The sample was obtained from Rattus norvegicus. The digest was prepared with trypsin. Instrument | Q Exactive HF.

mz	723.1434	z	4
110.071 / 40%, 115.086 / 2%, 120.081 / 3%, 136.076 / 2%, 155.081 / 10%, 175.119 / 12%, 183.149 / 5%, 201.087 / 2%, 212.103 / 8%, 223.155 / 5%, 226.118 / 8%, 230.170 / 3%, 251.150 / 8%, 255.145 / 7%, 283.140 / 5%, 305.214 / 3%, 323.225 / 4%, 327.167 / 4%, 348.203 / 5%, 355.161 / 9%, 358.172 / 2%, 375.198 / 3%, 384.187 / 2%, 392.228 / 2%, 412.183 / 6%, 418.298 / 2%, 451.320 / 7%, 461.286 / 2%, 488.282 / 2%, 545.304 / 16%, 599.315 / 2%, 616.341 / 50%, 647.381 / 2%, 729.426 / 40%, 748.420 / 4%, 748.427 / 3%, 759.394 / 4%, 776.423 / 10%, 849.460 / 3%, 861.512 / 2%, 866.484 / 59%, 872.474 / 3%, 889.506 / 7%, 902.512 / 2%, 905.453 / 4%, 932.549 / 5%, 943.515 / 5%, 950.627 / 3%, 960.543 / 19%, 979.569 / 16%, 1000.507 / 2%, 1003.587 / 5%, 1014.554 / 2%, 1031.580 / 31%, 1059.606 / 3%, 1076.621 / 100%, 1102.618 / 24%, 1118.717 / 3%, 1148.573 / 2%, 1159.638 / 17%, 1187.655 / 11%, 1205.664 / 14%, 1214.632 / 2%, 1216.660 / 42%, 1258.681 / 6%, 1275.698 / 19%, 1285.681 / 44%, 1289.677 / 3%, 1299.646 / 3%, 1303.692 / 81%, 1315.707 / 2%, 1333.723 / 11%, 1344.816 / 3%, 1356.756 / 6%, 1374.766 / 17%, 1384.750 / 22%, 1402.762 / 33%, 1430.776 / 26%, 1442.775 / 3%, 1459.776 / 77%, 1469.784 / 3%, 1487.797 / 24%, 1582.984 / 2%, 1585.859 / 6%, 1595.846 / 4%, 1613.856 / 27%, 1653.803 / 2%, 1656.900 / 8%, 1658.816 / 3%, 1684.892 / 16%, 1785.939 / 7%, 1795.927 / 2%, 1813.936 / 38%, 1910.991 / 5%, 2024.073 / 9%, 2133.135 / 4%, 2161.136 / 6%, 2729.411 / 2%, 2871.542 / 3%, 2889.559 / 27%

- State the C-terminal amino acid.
  Arginine (R).

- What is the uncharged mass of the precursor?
  Using (m/z − 1.00728) × 4, the mass is 2888.544 Da.

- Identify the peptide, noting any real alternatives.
  [TMTpro]-RGEELAAAGGSVGPGAEPLHLAGLAER
P(correct): 99%

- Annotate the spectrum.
  immonium H = 110.071, int GP = 155.081, y1 = 175.119, int AE = 201.087, int GPG = 212.103, int LH-CO = 223.155, int PGA = 226.118, int LH = 251.150, int GPGA = 283.140, whole tag = 305.214, int PLH = 348.203, int PGAE = 355.161, y3-NH3 = 358.172, y3 = 375.198, int PLHL = 461.286, y4 = 488.282, y5 = 545.304, y6-NH3 = 599.315, y6 = 616.341, b3 = 647.381, y7 = 729.426, a4 = 748.427, b4-NH3 = 759.394, b4 = 776.423, y8-NH3 = 849.460, a5 = 861.512, y8 = 866.484, b5-NH3 = 872.474, b5 = 889.506, a6 = 932.549, b6-NH3 = 943.515, b6 = 960.543, y9 = 979.569, a7 = 1003.587, b7-NH3 = 1014.554, b7 = 1031.580, y10 = 1076.621, b8 = 1102.618, b9 = 1159.638, y11-H2O = 1187.655, y11 = 1205.664, b10 = 1216.660, y12-H2O = 1258.681, a11 = 1275.698, b11-H2O = 1285.681, b11 = 1303.692, y13-H2O = 1315.707, y13 = 1333.723, a12 = 1374.766, b12-H2O = 1384.750, b12 = 1402.762, y14 = 1430.776, b13 = 1459.776, y15-H2O = 1469.784, y15 = 1487.797, a15 = 1585.859, b15-H2O = 1595.846, b15 = 1613.856, a16 = 1656.900, b16 = 1684.892, a17 = 1785.939, b17-H2O = 1795.927, b17 = 1813.936, b18 = 1910.991, b19 = 2024.073, a20 = 2133.135, b20 = 2161.136, precursor = 2889.559

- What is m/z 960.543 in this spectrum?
  m/z 960.543, ion b6, the first 6 residues (RGEELA), charge 1+.

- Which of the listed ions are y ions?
  y1, y3, y4, y5, y6, y7, y8, y9, y10, y11, y13, y14 and y15.

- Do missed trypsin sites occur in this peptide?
  Yes: after R1 (1 in all).

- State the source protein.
  Spectrin, beta, non-erythrocytic 4 (Sptbn4, A0A0G2K677), residues 765 to 791.